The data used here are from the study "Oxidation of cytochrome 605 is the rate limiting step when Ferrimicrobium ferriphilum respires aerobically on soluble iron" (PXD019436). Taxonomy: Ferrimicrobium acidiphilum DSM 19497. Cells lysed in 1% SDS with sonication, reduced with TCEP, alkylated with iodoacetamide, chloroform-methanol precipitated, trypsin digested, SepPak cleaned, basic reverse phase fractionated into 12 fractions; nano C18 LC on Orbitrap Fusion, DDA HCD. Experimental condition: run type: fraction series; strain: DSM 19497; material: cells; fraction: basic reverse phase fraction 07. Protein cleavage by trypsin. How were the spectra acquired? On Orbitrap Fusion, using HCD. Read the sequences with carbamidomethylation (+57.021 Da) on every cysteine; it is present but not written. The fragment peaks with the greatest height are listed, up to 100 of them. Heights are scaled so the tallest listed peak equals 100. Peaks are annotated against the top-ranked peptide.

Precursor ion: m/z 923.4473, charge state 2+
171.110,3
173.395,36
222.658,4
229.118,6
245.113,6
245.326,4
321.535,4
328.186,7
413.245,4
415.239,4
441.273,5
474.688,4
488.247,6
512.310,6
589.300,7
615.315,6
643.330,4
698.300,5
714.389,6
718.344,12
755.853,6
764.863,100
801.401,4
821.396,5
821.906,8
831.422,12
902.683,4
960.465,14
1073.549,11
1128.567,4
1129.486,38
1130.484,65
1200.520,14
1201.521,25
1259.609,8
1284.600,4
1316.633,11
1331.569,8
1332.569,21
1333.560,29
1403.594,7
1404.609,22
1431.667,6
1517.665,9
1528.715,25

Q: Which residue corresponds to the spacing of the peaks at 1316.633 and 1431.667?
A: The separation is 115.034, consistent with aspartate (D) at residue mass 115.027.

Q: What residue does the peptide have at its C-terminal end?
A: Glutamate, written E.

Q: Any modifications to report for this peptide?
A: No.

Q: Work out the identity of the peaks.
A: y2 245.113; y4 488.247; y5 589.300; y6 718.344; y7 831.422; y8 960.465; y9 1073.549; y11 1259.609; y12 1316.633; y13 1431.667; y14 1528.715; y14²⁺ 764.863; y15²⁺ 821.396; b4 415.239; b11 1128.567; b15²⁺ 801.401; y14-H2O²⁺ 755.853

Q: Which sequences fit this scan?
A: FGLPDGGELEIETSRPE (0.99)

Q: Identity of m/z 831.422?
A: The m/z 831.422 peak is y7, meaning the last 7 residues (IETSRPE), charge 1+.

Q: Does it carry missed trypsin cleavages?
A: No, none.

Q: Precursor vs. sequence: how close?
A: The expected m/z is 923.4469, making the error +0.4 ppm.